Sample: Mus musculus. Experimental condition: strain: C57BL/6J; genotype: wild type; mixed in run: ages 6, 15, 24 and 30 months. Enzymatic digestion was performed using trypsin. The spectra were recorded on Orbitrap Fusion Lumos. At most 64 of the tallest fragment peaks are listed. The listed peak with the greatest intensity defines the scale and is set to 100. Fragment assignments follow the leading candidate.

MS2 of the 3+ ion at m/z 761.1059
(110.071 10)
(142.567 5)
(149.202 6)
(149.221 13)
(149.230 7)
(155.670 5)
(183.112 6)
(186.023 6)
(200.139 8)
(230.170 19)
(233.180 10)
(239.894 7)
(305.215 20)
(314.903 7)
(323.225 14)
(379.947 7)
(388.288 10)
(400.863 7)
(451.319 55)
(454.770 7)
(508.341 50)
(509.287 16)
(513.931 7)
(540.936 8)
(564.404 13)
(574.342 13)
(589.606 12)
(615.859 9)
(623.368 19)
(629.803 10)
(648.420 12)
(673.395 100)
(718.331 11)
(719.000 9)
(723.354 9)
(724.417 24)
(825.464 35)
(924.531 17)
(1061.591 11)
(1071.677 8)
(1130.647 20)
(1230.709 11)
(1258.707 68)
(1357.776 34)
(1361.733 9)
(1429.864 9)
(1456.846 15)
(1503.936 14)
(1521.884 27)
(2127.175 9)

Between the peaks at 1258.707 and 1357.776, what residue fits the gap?
A gap of 99.069 fits valine (V), residue mass 99.068.

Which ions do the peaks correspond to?
305.22: whole tag; 451.32: y1; 508.34: y2; 509.29: b7^2; 623.37: y3; 673.40: b3; 724.42: y4; 825.46: y5; 924.53: y6; 1130.65: b8; 1230.71: a9; 1258.71: b9; 1357.78: b10; 1456.85: b11; 1521.88: y12

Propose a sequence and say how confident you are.
(tmtpro)-RPN(deam)SGSLIQVVTTDGK(tmtpro) [secure]

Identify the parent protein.
Dihydropteridine reductase (Qdpr, Q8BVI4), residues 218 to 233.

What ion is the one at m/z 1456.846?
Assignment for m/z 1456.846: b11, i.e. the first 11 residues (RPNSGSLIQVV), charge 1+.